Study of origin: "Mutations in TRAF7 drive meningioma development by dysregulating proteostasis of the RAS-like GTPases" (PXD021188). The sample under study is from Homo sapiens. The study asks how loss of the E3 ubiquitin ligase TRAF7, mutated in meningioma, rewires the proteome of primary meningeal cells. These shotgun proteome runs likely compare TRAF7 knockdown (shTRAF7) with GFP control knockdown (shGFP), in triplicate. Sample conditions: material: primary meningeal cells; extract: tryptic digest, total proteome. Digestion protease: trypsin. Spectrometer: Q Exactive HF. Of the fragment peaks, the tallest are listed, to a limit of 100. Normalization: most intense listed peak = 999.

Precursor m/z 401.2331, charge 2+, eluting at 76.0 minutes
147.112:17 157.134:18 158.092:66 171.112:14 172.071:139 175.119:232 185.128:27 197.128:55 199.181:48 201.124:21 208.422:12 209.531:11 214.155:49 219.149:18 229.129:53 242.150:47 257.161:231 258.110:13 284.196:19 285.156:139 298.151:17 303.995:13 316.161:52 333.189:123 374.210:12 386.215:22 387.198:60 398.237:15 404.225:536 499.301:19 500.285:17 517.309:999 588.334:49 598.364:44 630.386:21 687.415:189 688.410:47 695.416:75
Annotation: 517.309 -> y4, 404.225 -> y3, 175.119 -> y1, 257.161 -> a3, 285.156 -> b3, 172.071 -> b2, 158.092 -> y1-NH3, 387.198 -> y3-NH3, 214.155 -> int. LQ-CO, 242.150 -> int. LQ, 386.215 -> y3-H2O, 630.386 -> y5, 499.301 -> y4-H2O, 500.285 -> y4-NH3, 398.237 -> b4
Best hit: GNILQTR
Estimated probability: 0.45
Also possible: GNIQLTR 0.05
The peaks leave doubt about the order of one residue pair.